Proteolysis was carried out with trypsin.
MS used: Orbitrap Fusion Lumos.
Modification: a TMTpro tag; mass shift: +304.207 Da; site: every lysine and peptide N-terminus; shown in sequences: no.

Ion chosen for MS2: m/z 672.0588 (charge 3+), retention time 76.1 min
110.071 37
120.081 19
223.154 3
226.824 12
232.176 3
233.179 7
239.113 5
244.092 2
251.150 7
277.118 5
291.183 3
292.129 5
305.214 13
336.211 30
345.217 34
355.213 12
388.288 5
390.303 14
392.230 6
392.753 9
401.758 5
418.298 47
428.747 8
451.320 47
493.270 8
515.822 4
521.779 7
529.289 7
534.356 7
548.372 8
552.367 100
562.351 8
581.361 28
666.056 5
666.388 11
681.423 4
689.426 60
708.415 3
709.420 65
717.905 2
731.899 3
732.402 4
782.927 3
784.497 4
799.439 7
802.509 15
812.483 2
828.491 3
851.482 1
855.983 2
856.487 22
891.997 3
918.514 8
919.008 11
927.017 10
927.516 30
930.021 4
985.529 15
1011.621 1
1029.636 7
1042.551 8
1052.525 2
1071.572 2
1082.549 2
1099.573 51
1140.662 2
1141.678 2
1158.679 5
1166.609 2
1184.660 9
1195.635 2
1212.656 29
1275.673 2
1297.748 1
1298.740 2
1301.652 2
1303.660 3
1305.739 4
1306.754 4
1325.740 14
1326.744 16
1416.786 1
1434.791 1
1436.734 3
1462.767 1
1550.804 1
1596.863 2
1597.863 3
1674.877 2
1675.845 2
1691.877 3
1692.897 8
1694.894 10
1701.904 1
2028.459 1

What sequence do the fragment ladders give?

The precursor is at m/z 672.0588, its charge is 3+, and its neutral mass is 2013.155 Da.

y ladder from the C-terminus, baseline water + proton = 19.018:
y1 451.320: +432.302 = K(+304.21)
y2 552.367: +101.047 = T
y3 689.426: +137.059 = H
y4 802.509: +113.083 = L/I
y 1029.636: +227.127 = a mass that would fit A + R, or L/I + N, or Q + V
y 1158.679: +129.043 = E
y 1305.739: +147.060 = F
y 1596.863: +291.124 = a mass that would fit Q + Y
Whole peptide (MH+) minus the last y ion: 417.30 = L/I with the terminal +304.21

b ladder as read from the N-terminus, with a proton (1.007) as the base:
b1 418.298: +417.291 = L/I with the terminal +304.21
b2 581.361: +163.063 = Y
b3 709.420: +128.059 = Q
b4 856.487: +147.067 = F
b5 985.529: +129.042 = E
b6 1042.551: +57.022 = G
b7 1099.573: +57.022 = G
b8 1212.656: +113.083 = L/I
b9 1325.740: +113.084 = L/I
Last b ion to MH+ minus water: 670.41 = a gap, not read here

Calculated mass 2013.154 Da; matched peptide IYQFEGGLLHTK. Caveat: nothing in these steps tells L from I.

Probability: 99%
Fragment annotation: 451.320: y1, 552.367: y2, 689.426: y3, 345.217: y3²⁺, 802.509: y4, 401.758: y4²⁺, 1029.636: y7, 1158.679: y8, 1305.739: y9, 1596.863: y11, 418.298: b1, 581.361: b2, 709.420: b3, 856.487: b4, 985.529: b5, 1042.551: b6, 1099.573: b7, 1212.656: b8, 1325.740: b9, 731.899: b10²⁺, 534.356: y2-H2O, 336.211: y3-H2O²⁺, 784.497: y4-H2O, 392.753: y4-H2O²⁺, 1011.621: y7-H2O, 1140.662: y8-H2O, 1416.786: y10-NH3, 1082.549: b7-NH3, 1195.635: b8-NH3, 390.303: a1, 681.423: a3, 828.491: a4, 1071.572: a7, 1184.660: a8, 1297.748: a9, 666.056: p-H2O³⁺, 666.388: p-NH3³⁺, 223.154: int. LH-CO, 239.113: int. HT, 244.092: int. EGG, 251.150: int. LH, 277.118: int. FE, 292.129: int. YQ, 110.071: imm(H), 120.081: imm(F), 305.214: tag ion, 732.402: b10²⁺ 13C, 1298.740: a9 13C, 1326.744: b9 13C, 1597.863: y11 13C